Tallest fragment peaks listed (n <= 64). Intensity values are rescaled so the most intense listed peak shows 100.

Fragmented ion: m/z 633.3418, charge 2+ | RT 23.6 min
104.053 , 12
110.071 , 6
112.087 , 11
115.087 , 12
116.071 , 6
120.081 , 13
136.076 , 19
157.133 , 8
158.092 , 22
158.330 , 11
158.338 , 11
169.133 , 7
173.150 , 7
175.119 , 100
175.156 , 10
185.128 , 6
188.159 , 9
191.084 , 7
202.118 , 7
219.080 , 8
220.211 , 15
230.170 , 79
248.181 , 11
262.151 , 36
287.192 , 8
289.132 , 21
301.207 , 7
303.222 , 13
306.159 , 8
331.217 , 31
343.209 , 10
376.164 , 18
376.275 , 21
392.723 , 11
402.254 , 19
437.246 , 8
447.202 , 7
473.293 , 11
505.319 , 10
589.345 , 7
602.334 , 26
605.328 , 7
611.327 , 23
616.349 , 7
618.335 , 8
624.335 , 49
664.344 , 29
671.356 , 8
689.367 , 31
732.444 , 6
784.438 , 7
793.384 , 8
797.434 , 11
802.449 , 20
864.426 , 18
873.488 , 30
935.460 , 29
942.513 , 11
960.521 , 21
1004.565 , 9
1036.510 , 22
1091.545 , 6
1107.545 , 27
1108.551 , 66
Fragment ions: 104.053 = M immonium, 112.087 = R-NH3 immonium, 157.133 = LA-CO internal, 158.092 = y1-NH3, 175.119 = y1, 185.128 = LA internal, 191.084 = SM-CO internal, 219.080 = SM internal, 230.170 = tag ion, 289.132 = y2-NH3, 303.222 = a1, 306.159 = y2, 331.217 = b1, 376.164 = y3-NH3, 402.254 = b2, 447.202 = y4-NH3, 473.293 = b3, 602.334 = b4, 624.335 = parent-H2O²⁺, 664.344 = y6, 671.356 = b5-H2O, 689.367 = b5, 784.438 = b6-H2O, 793.384 = y7, 802.449 = b6, 864.426 = y8, 873.488 = b7, 935.460 = y9, 942.513 = b8-H2O, 960.521 = b8
Candidate: [TMT6plex]-TAAESLASMR, confident, 99%
Modified residues: a TMT 6/10/11-plex tag on the N-terminus
Bonds covered: 9 of 9
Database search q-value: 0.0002
Protein match: O-acetyl-ADP-ribose deacetylase (DQK91_06985, A0A6P1ZK56)
Species: Oceanidesulfovibrio marinus
Precursor neutral mass: 1264.669 Da
Order not fixed by the main ion series: none

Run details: The biological material was derived from Oceanidesulfovibrio marinus. Sample details: run type: fraction series; strain: CS1; material: cells. Protease: trypsin. Setup: Q Exactive Plus, HCD.